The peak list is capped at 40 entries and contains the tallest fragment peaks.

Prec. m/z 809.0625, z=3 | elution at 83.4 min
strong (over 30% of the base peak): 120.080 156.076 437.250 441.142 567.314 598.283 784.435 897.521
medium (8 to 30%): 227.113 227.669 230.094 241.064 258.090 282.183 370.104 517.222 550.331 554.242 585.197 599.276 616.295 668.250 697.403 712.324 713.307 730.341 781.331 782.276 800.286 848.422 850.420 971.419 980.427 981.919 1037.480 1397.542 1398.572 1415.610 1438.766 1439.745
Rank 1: ATENTVNPC(+57.02)PDDTLISFLPLAH (99%)
PTMs: carbamidomethylation on C9
Monoisotopic mass: 2424.1631 Da
Error: +1.0 ppm
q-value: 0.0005
Source protein: Long-chain-fatty-acid--CoA ligase 1 (ACSL1, P33121)
Residues: 303-324
Protein's organism: Homo sapiens
Neutral mass: 2424.166 Da
Order not fixed by the main ion series: A1-T5, P8-C9, P10-L14, P19-L20
Annotation:
ion	m/z
imm. F	120.080
y1	156.076
y2	227.113
int(PC(+57.02)-28)	230.094
int(PC(+57.02))	258.090
int(PLA)	282.183
y4	437.250
b5	517.222
y5	550.331
int(PC(+57.02)PDD)	585.197
b6-18	598.283
b6	616.295
y6	697.403
b7-18	712.324
b7-17	713.307
b7	730.341
y7	784.435
y15^2	848.422
y8	897.521
y13	1438.766

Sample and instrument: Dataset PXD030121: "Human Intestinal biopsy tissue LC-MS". The specimen is from Homo sapiens. Proteomic analysis of colon biopsy tissue from ulcerative colitis patients, comparing responders and non-responders to infliximab, and severe versus mild disease without infliximab history. The aim is to identify candidate drug targets and predictors of non-response to infliximab. Sample conditions: material: colon biopsy tissue; clinical group: severe ulcerative colitis; treatment: none (no infliximab history). Proteins were subjected to digestion with trypsin. Mass spectrometer Orbitrap Exploris 480, fragmentation HCD.